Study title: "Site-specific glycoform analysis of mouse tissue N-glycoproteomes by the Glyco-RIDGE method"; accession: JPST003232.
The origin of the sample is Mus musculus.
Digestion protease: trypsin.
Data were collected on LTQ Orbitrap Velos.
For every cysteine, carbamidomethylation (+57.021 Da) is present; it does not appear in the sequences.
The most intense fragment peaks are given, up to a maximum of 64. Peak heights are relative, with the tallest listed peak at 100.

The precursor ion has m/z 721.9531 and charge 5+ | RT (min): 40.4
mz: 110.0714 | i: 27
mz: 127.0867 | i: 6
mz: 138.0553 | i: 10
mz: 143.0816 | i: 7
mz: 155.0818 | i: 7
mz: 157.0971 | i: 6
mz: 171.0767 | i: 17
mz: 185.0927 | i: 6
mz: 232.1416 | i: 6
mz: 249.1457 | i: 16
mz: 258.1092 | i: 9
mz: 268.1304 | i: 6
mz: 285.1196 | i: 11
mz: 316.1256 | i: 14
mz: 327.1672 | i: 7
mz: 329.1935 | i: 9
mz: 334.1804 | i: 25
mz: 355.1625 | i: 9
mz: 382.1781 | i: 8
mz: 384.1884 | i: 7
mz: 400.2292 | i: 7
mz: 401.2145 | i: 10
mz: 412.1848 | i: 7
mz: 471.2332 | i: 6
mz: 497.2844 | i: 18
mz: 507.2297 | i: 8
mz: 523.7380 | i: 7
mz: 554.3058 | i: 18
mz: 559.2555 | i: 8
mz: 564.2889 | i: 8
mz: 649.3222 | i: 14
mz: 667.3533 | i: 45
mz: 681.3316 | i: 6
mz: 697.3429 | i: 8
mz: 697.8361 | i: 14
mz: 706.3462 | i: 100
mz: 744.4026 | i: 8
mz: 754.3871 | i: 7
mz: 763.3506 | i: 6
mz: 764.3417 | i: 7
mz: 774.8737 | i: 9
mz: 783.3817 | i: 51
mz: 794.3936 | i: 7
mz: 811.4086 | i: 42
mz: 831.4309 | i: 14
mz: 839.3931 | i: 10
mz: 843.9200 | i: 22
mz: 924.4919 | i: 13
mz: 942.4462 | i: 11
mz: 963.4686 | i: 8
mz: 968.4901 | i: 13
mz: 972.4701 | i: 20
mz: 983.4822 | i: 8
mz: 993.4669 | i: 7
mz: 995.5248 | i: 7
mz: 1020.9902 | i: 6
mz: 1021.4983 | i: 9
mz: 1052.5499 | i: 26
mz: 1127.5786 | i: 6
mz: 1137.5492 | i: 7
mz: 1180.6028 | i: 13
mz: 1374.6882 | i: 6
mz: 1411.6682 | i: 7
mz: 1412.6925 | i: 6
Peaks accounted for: 329.1935 y3, 400.2292 y4, 497.2844 y5, 249.1457 y5++, 554.3058 y6, 667.3533 y7, 334.1804 y7++, 754.3871 y8, 811.4086 y9, 924.4919 y10, 995.5248 y11, 1052.5499 y12, 1180.6028 y13, 1374.6882 y15, 843.9200 y19++, 972.4701 y22++, 1020.9902 y23++, 316.1256 b4, 1127.5786 b11, 564.2889 b11++, 649.3222 b13++, 706.3462 b14++, 471.2332 b14+++, 783.3817 b16++, 412.1848 b5-NH3, 963.4686 b10-NH3, 697.8361 b14-NH3++, 774.8737 b16-NH3++, 127.0867 internal PG-CO, 143.0816 internal AA, 155.0818 internal PG, 171.0767 internal P(ox)G, 258.1092 internal P(ox)GS, 268.1304 internal GPP(ox), 285.1196 internal P(ox)GN, 355.1625 internal PP(ox)GS, 507.2297 internal P(ox)GAAGH, 110.0714 immonium H, 1021.4983 y23++ M+1
Suggested sequence: GSNGIKGH(ox)RGFP(ox)GNPGPP(ox)GSP(ox)GAAGHQGAIGSP(ox)GPAGPR 0.35